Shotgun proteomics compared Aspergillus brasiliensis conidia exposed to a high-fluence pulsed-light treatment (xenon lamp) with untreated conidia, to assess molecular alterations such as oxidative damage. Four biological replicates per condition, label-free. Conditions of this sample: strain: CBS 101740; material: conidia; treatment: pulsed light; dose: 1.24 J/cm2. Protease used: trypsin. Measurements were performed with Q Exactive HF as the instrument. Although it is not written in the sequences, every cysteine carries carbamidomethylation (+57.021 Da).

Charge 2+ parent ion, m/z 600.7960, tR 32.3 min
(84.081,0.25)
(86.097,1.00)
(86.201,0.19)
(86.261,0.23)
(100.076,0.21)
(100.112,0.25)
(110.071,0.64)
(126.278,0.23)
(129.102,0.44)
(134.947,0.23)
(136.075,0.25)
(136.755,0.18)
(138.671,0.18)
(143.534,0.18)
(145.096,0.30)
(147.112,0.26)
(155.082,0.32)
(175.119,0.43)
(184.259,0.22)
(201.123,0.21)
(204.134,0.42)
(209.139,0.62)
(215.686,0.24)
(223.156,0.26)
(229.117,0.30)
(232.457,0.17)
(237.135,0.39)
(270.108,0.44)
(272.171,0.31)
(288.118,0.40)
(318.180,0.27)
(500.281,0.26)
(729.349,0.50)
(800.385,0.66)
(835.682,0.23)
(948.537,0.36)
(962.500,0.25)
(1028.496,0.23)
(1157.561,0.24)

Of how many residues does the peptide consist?
11 residues in total.

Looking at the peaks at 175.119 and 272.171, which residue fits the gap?
Observed 97.052, residue mass 97.053, matched to proline (P).

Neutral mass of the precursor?
1199.577 Da, i.e. (m/z − 1.00728) × 2.

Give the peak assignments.
175.119 y1
272.171 y2
500.281 y4
729.349 y6
800.385 y7
1028.496 y9
288.118 b3
155.082 b2-H2O
270.108 b3-H2O
145.096 a2
86.097 immonium L/I

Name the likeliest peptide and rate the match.
1. ATDLANDDLPR, 0.99

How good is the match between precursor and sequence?
From the calculated m/z, 600.7964, an error of -0.7 ppm follows.

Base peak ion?
mz=86.097; ion=immonium L/I; description=the immonium ion of leucine or isoleucine